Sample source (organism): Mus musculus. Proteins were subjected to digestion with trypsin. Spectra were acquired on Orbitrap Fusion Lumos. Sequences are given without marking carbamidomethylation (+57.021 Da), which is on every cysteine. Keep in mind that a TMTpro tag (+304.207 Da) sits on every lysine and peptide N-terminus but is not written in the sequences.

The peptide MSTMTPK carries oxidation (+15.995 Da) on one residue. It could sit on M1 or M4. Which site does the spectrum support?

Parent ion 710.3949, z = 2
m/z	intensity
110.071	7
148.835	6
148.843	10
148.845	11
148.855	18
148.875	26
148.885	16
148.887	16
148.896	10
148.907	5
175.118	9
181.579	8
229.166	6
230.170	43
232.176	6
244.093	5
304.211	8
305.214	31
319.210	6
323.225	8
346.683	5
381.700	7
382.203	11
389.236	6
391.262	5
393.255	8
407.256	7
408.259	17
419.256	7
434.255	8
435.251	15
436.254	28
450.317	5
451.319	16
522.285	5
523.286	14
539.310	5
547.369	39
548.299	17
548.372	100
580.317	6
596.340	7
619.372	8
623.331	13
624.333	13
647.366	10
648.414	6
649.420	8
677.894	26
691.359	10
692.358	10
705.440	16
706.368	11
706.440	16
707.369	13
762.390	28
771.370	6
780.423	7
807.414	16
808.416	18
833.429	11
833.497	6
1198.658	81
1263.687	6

The site that agrees with b1 at 436.254, b2 at 523.286 and b3 at 624.333 is M4 and not M1. The peptide is MSTM(+15.99)TPK, with the modification on M4.

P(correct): 0.99
Fragment ions:
ion	m/z
cleaved tag	305.214
a1	408.259
b1	436.254
y1	451.319
b2	523.286
y2	548.372
a3	596.340
b3	624.333
y3	649.420
b4-CH4SO	707.369
b4	771.370
b5-CH4SO	808.416